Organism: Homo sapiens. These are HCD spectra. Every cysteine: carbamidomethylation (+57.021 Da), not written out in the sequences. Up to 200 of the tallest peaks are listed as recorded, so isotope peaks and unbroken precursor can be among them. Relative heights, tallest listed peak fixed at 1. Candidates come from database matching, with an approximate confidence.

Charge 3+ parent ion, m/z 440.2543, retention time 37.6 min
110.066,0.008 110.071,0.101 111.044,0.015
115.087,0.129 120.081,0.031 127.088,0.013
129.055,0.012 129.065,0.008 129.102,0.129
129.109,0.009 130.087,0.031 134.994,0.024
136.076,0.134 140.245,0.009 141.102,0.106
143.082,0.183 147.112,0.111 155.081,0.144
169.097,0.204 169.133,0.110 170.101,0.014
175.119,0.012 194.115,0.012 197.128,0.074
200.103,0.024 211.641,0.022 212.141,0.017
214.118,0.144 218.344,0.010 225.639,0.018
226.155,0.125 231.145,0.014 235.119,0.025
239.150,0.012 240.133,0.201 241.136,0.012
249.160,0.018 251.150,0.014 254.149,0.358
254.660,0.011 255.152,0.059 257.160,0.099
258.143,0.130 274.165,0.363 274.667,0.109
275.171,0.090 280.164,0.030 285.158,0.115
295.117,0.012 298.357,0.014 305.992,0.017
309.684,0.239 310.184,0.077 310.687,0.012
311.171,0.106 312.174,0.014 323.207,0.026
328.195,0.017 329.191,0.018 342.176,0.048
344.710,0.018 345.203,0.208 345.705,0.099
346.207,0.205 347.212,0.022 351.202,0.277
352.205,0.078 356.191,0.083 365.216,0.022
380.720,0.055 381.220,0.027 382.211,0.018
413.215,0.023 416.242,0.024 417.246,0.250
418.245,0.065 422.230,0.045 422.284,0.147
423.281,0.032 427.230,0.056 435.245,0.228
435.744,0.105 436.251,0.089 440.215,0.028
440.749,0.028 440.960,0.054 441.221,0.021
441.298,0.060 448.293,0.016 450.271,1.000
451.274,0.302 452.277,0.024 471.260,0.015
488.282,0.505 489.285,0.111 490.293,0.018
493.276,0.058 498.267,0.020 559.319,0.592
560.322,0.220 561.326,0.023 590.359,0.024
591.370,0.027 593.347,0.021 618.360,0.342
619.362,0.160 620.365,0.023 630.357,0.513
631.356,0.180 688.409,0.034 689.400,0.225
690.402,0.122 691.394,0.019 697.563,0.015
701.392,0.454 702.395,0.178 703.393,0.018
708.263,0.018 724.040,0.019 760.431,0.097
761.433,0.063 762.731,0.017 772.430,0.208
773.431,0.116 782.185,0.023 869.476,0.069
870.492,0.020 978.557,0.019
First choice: PGVPVPAAAAAAAQK (prob. 99%)
Molecular formula: C59H99N17O17; Explained intensity: 75%; Bonds covered: 11 of 14; Source protein: Muscleblind-like protein 1 (MBNL1, Q9NR56); Observed mass: 1317.741 Da
Ions assigned:
AA-CO internal	115.087
a2	127.088
y1-H2O	129.102
y1-NH3	130.087
PA-CO internal	141.102
AA internal	143.082
y1	147.112
b2	155.081
PA internal	169.097
VP-CO internal	169.133
PA internal+i	170.101
VP internal	197.128
AQ internal	200.103
AAA internal	214.118
a3	226.155
PAA internal	240.133
PAA internal+i	241.136
b3	254.149
b3+i	255.152
y2-H2O	257.160
y2-NH3	258.143
y6^2	280.164
AAAA internal	285.158
PAAA internal	311.171
PAAA internal+i	312.174
a4	323.207
y3-H2O	328.195
AAAQ internal	342.176
b4	351.202
b4+i	352.205
PVPA internal	365.216
PAAAA internal	382.211
y4	417.246
y4+i	418.245
y10^2	435.245
y10^2+i	435.744
b5	450.271
b5+i	451.274
b5+2i	452.277
y5-NH3	471.260
y5	488.282
y5+i	489.285
y5+2i	490.293
y6	559.319
y6+i	560.322
y6+2i	561.326
b7	618.360
b7+i	619.362
b7+2i	620.365
y7	630.357
y7+i	631.356
b8	689.400
b8+i	690.402
y8	701.392
y8+i	702.395
y8+2i	703.393
b9	760.431
b9+i	761.433
y9	772.430
y9+i	773.431
y10	869.476